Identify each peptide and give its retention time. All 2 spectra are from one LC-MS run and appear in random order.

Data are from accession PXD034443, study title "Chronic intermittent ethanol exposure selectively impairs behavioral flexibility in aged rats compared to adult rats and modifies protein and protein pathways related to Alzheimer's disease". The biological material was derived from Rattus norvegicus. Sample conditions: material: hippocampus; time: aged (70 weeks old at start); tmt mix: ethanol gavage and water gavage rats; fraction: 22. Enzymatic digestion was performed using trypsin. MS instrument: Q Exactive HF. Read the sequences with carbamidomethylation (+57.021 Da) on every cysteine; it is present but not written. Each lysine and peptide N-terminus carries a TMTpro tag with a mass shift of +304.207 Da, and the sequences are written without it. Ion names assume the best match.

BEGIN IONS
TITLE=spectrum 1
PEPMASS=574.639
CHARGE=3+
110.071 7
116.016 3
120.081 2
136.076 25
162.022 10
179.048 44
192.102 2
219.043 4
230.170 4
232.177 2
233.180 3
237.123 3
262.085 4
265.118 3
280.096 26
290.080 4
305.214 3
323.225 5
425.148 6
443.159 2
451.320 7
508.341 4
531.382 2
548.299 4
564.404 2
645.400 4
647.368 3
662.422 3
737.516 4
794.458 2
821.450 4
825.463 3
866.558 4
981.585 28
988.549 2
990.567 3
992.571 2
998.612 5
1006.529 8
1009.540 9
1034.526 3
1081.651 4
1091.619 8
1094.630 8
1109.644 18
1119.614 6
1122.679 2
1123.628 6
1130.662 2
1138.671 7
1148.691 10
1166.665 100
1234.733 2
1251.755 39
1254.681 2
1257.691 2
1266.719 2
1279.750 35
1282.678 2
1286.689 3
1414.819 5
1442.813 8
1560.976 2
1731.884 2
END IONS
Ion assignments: 179.048 y1 +C, 280.096 y2 +T, 443.159 y3 +Y, 737.516 b1 +K, 866.558 b2 +E, 981.585 b3 +D, 1109.644 b4 +Q, 1166.665 b5 +G, 1279.750 b6 +I, 1442.813 b7 +Y, 262.085 y2-H2O, 425.148 y3-H2O, 1081.651 a4, 1138.671 a5, 1251.755 a6, 1414.819 a7, 237.123 internal YT-CO, 265.118 internal YT, 136.076 imm Y, 305.214 tag ion
Best hit: KEDQGIYTC
Confidence in the match: almost certain, 99%
Close rivals: none in contention
RT (min): 42.3

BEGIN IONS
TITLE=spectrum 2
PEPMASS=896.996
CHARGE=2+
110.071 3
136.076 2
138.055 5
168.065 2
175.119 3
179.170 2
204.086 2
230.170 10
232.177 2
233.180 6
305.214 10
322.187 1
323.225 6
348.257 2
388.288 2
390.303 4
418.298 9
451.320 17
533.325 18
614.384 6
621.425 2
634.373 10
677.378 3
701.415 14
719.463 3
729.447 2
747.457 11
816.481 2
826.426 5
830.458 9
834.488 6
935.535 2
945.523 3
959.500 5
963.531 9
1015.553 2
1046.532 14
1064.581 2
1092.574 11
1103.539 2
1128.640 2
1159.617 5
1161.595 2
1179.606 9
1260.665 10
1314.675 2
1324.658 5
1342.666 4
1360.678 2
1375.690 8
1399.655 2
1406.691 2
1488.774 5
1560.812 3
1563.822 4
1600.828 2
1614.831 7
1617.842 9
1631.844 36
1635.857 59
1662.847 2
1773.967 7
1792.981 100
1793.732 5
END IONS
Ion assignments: 451.320 y1 +K, 614.384 y2 +Y, 701.415 y3 +S, 830.458 y4 +E, 959.500 y5 +E, 1046.532 y6 +S, 1159.617 y7 +L, 1260.665 y8 +T, 1375.690 y9 +D, 418.298 b1 +L, 533.325 b2 +D, 634.373 b3 +T, 747.457 b4 +L, 834.488 b5 +S, 963.531 b6 +E, 1092.574 b7 +E, 1179.606 b8 +S, 1342.666 b9 +Y, 729.447 b4-H2O, 816.481 b5-H2O, 945.523 b6-H2O, 1161.595 b8-H2O, 1324.658 b9-H2O, 390.303 a1, 719.463 a4, 935.535 a6, 1064.581 a7, 1314.675 a9, 1792.981 p, 136.076 imm Y, 305.214 tag ion
Best hit: LDTLSEESYK
Confidence in the match: almost certain, 99%
Close rivals: none in contention
RT (min): 64.0